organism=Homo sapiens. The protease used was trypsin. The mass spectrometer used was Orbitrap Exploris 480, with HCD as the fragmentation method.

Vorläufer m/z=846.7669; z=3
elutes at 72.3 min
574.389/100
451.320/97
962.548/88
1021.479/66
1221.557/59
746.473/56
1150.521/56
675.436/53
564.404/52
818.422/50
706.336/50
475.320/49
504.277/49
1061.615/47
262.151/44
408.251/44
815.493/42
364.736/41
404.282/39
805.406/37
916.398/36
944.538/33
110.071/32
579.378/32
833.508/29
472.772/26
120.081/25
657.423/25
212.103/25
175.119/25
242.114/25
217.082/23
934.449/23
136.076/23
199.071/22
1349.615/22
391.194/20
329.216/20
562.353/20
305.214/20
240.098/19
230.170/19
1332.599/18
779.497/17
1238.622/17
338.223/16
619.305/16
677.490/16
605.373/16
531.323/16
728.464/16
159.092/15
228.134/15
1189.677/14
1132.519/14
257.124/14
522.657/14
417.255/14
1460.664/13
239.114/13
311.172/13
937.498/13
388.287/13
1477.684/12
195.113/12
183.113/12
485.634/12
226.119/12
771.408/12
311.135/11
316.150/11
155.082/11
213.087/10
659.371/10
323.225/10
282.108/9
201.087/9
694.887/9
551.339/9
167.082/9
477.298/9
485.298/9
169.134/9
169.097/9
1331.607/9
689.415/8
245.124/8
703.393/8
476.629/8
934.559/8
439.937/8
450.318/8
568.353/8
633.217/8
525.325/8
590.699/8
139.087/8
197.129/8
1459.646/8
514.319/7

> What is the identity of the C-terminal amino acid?
That is arginine (R).

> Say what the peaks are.
y1 at 175.12, y2 at 262.15, y3 at 391.19, y4 at 504.28, y5 at 619.31, y6 at 706.34, y7 at 805.41, y8 at 934.45, y9 at 1021.48, y10 at 1150.52, y11 at 1221.56, y12 at 1349.62, y13 at 1477.68, b1 at 404.28, b2 at 475.32, b3 at 574.39, b4 at 675.44, b5 at 746.47, b6 at 833.51, b7 at 962.55, b8 at 1061.62, b9 at 1189.68, y2-NH3 at 245.12, y10-H2O at 1132.52, y12-H2O at 1331.61, y12-NH3 at 1332.60, b4-H2O at 657.42, b5-H2O at 728.46, b6-H2O at 815.49, b7-H2O at 944.54, int(SE-H2O) at 199.07, int(AE) at 201.09, int(SE) at 217.08, int(VQ) at 228.13, int(QQ) at 257.12, int(SEV) at 316.15, cleaved tag at 305.21

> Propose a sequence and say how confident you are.
(tmtpro)-VAVTASEVQQAESEVSDIESR
Confidence: firm, 99%

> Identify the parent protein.
Melanophilin (MLPH, Q9BV36), residues 469 to 489.